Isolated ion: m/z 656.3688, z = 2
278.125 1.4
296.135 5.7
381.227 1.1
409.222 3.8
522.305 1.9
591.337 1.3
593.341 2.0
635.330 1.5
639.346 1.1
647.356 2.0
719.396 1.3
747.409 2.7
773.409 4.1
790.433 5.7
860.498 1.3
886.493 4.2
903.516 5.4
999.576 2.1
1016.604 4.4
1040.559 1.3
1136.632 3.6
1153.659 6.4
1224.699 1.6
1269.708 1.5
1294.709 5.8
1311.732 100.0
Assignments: 591.337 y4, 719.396 y5, 790.433 y6, 903.516 y7, 1016.604 y8, 1153.659 y9, 1224.699 y10, 296.135 b3, 409.222 b4, 522.305 b5, 593.341 b6, 1040.559 b9, 773.409 y6-NH3, 886.493 y7-NH3, 999.576 y8-NH3, 1136.632 y9-NH3, 278.125 b3-H2O, 381.227 a4, 1311.732 precursor
Interpretation: SAHLIAQYRPR (prob. 0.99)
Precursor error: +1.7 ppm
Matched intensity: 91%
Bond coverage: 8 of 10
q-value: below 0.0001
Precursor neutral mass: 1310.723 Da
Residues the ladder does not order: Y8-R9, P10-R11

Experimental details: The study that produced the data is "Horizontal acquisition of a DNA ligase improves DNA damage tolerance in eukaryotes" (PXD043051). Sample from Adineta vaga. Conditions of this sample: material: whole animal soluble protein extract. Protein digestion was performed with trypsin. Instrument used: timsTOF Pro.